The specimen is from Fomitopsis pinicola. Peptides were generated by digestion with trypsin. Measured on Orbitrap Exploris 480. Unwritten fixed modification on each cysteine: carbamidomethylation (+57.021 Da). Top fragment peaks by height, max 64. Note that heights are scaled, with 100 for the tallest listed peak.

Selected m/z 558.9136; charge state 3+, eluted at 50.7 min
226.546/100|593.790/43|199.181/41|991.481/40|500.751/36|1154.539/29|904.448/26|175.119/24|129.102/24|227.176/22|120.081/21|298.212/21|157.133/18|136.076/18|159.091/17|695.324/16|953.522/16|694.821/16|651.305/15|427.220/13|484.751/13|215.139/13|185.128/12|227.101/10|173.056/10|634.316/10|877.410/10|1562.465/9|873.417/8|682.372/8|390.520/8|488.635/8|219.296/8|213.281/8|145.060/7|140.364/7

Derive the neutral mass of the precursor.
A neutral mass of 1673.719 Da follows from (m/z − 1.00728) × 3.

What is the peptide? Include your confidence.
DGNSDWFNYSTGRR (99%)

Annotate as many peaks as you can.
* 593.790 = y9(2+)
* 500.751 = y8(2+)
* 175.119 = y1
* 120.081 = imm F
* 136.076 = imm Y
* 159.091 = imm W
* 695.324 = y11(2+) M+1
* 694.821 = y11(2+)
* 651.305 = y10(2+)
* 427.220 = y7(2+)
* 173.056 = b2
* 145.060 = a2